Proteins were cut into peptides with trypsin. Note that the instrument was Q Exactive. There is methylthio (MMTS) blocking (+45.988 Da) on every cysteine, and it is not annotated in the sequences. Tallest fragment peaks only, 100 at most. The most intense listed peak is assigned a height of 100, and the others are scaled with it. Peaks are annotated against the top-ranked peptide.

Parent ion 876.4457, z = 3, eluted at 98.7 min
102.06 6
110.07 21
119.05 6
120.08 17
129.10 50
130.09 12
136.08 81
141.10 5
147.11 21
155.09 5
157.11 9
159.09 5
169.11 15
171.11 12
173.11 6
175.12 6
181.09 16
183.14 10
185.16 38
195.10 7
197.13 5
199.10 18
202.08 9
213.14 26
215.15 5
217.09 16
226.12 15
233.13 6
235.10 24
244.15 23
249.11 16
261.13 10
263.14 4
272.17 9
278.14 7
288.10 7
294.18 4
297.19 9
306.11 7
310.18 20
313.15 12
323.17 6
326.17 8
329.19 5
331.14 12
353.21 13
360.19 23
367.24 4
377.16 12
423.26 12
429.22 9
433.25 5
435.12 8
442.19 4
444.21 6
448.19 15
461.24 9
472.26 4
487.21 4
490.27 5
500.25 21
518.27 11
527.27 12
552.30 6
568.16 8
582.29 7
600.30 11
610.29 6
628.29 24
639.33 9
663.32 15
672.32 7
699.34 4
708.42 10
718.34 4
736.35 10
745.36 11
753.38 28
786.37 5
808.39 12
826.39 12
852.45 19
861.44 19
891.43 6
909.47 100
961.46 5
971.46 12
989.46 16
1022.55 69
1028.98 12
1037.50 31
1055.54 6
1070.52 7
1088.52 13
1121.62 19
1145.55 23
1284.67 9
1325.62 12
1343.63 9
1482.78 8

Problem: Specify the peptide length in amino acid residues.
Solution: A total of 24 residues.

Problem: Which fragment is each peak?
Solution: y2 at 310.18 | y3 at 423.26 | y4 at 552.30 | y5 at 639.33 | y6 at 753.38 | y7 at 852.45 | y8 at 909.47 | y9 at 1022.55 | y10 at 1121.62 | y11 at 1284.67 | y13 at 1482.78 | y19++ at 1055.54 | b3 at 360.19 | b5 at 518.27 | b11 at 1145.55 | b13++ at 672.32 | y1-H2O at 129.10 | y1-NH3 at 130.09 | y6-NH3 at 736.35 | b4-H2O at 429.22 | b5-H2O at 500.25 | b13-H2O at 1325.62 | b13-H2O++ at 663.32 | a5 at 490.27 | internal M(ox)SA-H2O at 288.10 | internal PAK at 297.19 | internal M(ox)SA at 306.11 | internal YVLG at 433.25 | internal NSEL at 444.21 | internal PTYV at 461.24 | internal PAKDDT at 628.29 | Imm-E at 102.06 | Imm-Y at 136.08

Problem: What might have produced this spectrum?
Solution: VIM(ox)SAPAKDDTPTYVLGVNSELYK
Conf.: 99%

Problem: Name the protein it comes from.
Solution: Glyceraldehyde-3-phosphate dehydrogenase (gap, A0A5Y9E115), residues 117 to 140; number of other genes with the same peptide: 3.

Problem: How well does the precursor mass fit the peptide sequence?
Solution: Expected m/z 876.4473; deviation -1.8 ppm.